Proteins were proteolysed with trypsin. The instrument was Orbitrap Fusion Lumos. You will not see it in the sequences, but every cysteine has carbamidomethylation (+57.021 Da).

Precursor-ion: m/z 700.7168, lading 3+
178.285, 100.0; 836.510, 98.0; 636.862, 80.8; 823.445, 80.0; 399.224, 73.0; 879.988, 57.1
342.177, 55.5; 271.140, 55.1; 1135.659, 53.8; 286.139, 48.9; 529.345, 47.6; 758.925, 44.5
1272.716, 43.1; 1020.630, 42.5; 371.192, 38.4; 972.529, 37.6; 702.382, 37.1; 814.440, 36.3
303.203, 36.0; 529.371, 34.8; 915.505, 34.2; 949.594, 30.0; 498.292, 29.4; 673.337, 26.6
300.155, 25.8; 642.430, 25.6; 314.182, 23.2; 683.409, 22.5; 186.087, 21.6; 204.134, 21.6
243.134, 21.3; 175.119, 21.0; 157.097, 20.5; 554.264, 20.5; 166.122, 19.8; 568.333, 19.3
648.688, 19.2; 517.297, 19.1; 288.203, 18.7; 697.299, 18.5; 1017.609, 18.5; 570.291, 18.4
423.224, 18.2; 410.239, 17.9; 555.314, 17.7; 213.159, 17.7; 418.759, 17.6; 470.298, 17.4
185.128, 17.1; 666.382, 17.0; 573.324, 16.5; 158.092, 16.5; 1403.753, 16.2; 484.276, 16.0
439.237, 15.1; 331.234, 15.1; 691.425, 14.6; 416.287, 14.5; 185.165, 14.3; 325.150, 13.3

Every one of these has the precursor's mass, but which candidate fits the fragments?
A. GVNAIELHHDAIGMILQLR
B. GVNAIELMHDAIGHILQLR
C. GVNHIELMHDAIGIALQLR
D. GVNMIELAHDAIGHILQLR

B, which is GVNAIELMHDAIGHILQLR. The b and y ion matches total 14 for A, 22 for B, 7 for C and 16 for D.

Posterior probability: 0.99
Fragment ions: y1 at 175.119, y2 at 288.203, y4 at 529.345, y5 at 642.430, y7 at 836.510, y7²⁺ at 418.759, y8 at 949.594, y9 at 1020.630, y10 at 1135.659, y10²⁺ at 568.333, y11 at 1272.716, y11²⁺ at 636.862, y12 at 1403.753, y12²⁺ at 702.382, y13²⁺ at 758.925, y14²⁺ at 823.445, y15²⁺ at 879.988, y16²⁺ at 915.505, y17²⁺ at 972.529, y17³⁺ at 648.688, b2 at 157.097, b3 at 271.140, b4 at 342.177, y1-NH3 at 158.092, y14-H2O²⁺ at 814.440, b4-NH3 at 325.150, a4 at 314.182, internal AI at 185.128, internal NA at 186.087, internal IE at 243.134, internal DAI at 300.155